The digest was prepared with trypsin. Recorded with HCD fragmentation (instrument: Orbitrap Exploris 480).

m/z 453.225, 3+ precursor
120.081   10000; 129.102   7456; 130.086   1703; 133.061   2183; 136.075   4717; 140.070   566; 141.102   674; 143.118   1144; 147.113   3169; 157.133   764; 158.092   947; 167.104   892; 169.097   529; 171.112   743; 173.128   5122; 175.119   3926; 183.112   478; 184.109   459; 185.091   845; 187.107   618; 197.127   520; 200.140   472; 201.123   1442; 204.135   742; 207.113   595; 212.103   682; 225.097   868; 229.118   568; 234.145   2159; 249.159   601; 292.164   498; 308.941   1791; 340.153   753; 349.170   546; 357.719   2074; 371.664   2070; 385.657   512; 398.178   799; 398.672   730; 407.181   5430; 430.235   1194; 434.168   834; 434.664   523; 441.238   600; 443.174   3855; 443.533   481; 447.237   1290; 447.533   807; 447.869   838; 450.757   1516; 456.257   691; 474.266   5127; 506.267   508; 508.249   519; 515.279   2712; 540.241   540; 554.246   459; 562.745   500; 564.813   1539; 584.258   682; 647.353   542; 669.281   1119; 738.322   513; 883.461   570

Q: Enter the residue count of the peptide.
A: It contains 12 residues.

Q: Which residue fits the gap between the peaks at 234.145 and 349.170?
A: A residue mass of 115.027, that of aspartate (D), matches the observed gap of 115.025.

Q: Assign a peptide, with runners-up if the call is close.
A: SLSHDEINLDSK (0.99)

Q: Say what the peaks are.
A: 129.10 y1-H2O, 130.09 y1-NH3, 147.11 y1, 173.13 a2, 183.11 b2-H2O, 201.12 b2, 234.15 y2, 349.17 y3, 540.24 b5, 554.25 b10-NH3^2, 669.28 b6

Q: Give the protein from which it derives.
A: Protoporphyrinogen oxidase 2, chloroplastic/mitochondrial (PPOX2, Q8S9J1), residues 256 to 267; it is shared, with other genes numbering 3.